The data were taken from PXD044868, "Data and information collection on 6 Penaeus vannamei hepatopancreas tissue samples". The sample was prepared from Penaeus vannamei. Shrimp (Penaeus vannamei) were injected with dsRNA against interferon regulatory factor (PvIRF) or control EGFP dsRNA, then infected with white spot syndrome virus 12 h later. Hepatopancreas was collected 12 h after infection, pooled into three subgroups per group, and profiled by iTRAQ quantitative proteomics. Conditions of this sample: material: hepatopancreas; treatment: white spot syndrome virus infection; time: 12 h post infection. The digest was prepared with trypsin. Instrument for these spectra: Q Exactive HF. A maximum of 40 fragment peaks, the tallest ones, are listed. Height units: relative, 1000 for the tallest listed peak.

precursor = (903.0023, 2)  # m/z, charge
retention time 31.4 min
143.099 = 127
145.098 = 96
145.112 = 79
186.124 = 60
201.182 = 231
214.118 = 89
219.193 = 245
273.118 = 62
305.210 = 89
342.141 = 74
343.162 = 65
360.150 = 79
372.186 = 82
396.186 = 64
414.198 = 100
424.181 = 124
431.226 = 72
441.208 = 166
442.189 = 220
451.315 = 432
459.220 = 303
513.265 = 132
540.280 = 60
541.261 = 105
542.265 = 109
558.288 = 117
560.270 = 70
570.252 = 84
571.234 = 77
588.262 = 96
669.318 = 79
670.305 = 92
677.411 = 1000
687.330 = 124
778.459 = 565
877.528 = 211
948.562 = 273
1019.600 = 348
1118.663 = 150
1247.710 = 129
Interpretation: VSGTNVEVAAVTPEK[+304.2054], probability 99%
PTMs: an iTRAQ 8-plex tag on K15; Chemical formula: C71[13C]7H133N20[15N]O27; Monoisotopic mass: 1803.9885 Da; Mass error: +0.9 ppm; Bonds covered: 9 of 14; Protein: Proteasome subunit alpha type (C7M84_009489, A0A3R7PNG1); Taxon: Penaeus vannamei
Peak identities: y1+ +K[+304.2054] at 451.32 | y3+ +PE at 677.41 | y4+ +T at 778.46 | y5+ +V at 877.53 | y6+ +A at 948.56 | y7+ +A at 1019.60 | y8+ +V at 1118.66 | y9+ +E at 1247.71 | b5+ at 459.22 | b6+ +V at 558.29 | b7+ +E at 687.33 | b5-H2O+ at 441.21 | b5-NH3+ at 442.19 | b6-H2O+ at 540.28 | b6-NH3+ at 541.26 | b7-H2O+ at 669.32 | b7-NH3+ at 670.31 | a5+ at 431.23 | internal-NV-CO at 186.12 | internal-NV at 214.12 | internal-GTN at 273.12 | internal-NVE at 343.16 | internal-SGTN at 360.15 | internal-GTNV at 372.19 | whole tag at 305.21